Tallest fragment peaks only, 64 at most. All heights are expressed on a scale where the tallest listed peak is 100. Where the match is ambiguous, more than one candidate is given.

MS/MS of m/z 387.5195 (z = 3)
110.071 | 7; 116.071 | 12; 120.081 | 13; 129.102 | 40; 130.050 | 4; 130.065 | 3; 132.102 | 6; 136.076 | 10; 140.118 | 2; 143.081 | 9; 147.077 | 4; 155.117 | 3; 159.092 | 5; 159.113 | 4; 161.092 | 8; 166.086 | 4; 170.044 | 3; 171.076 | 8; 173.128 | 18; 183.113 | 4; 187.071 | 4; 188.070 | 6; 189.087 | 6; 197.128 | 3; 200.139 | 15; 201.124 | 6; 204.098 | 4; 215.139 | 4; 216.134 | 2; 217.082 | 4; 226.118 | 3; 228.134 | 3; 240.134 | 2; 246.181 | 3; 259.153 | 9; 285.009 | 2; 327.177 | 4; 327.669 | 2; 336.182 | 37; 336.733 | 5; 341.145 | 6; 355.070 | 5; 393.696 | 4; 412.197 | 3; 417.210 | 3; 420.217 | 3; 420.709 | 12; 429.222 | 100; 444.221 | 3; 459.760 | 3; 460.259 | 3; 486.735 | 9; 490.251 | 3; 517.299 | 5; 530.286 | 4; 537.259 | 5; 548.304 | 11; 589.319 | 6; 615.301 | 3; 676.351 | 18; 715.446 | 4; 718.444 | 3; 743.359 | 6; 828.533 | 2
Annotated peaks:
mz,ion
159.092,imm. W
161.092,a2
171.076,b2-H2O
189.087,b2
259.153,y3 2+
341.145,internal DPQ
420.217,y6-H2O 2+
420.709,y6-NH3 2+
429.222,y6 2+
486.735,y7 2+
517.299,y3
537.259,y8 2+
615.301,y4-NH3
743.359,y5-NH3
Peptide matches:
- STDPQDRRW (99%)
Molecular formula: C48H73N17O17; Monoisotopic mass: 1159.5370 Da; Matched intensity: 36%; Bond coverage: 4 of 8; Source protein: Tensin-2 (TNS2, Q63HR2); Location: 1347-1355; Species: Homo sapiens

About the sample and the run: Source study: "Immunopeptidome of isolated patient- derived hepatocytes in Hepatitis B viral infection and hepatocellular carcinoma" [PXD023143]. The sample was prepared from Homo sapiens. Conditions of this sample: extract: HLA-I bound peptides (immunoprecipitation). Digestion enzyme: none used. The mass spectrometer used was Orbitrap Fusion Lumos, with HCD as the fragmentation method.